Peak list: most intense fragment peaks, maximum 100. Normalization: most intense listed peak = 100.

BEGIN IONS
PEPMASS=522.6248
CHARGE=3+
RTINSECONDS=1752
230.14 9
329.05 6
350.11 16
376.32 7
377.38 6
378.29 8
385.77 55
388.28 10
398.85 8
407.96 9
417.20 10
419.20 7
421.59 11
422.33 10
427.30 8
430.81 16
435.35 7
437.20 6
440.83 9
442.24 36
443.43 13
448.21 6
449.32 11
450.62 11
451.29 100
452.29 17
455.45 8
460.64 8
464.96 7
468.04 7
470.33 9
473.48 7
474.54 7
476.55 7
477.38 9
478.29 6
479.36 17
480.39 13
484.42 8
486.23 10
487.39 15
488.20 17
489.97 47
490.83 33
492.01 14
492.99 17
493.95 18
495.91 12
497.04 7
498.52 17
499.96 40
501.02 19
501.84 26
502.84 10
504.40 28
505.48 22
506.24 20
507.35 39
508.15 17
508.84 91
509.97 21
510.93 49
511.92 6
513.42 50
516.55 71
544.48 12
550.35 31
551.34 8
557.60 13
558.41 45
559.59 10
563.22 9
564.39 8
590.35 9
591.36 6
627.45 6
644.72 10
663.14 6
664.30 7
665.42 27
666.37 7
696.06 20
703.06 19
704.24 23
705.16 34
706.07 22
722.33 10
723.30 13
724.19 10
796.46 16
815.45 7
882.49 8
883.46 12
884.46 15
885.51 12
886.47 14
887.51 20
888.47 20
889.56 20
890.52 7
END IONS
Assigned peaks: 451.29 y1 | 508.84 b6^2+ | 516.55 precursor-H2O^3+ | 385.77 b4^2+ | 558.41 b7^2+ | 499.96 b6-H2O^2+ | 442.24 b1 | 550.35 y2 | 665.42 y3 | 452.29 y1 iso1 | 796.46 y4 | 443.43 b1 iso1 | 398.85 y4^2+ | 551.34 y2 iso1 | 666.37 y3 iso1
Putative peptide: (+304.21)-HQEAMDVK(+304.21) 99%
Monoisotopic mass: 1564.8529 Da
Matched intensity: 32%
Backbone bonds with an ion: 5 of 7
Organism: Homo sapiens
Precursor neutral mass: 1564.853 Da
Residues the ladder does not order: Q2-A4

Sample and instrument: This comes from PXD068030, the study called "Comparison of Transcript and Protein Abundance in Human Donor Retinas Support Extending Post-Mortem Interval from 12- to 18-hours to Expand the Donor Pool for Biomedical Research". Taxon: Homo sapiens. Recorded for this sample: material: retina (macular punch inferior to fovea); mixed in multiplex: post-mortem interval 12 h and 18 h, 7 donors; fraction: high pH fraction 21% acetonitrile. Protease for the digest: trypsin. Acquired on Orbitrap Eclipse with CID. Expect fragment mass errors of up to 0.5 m/z.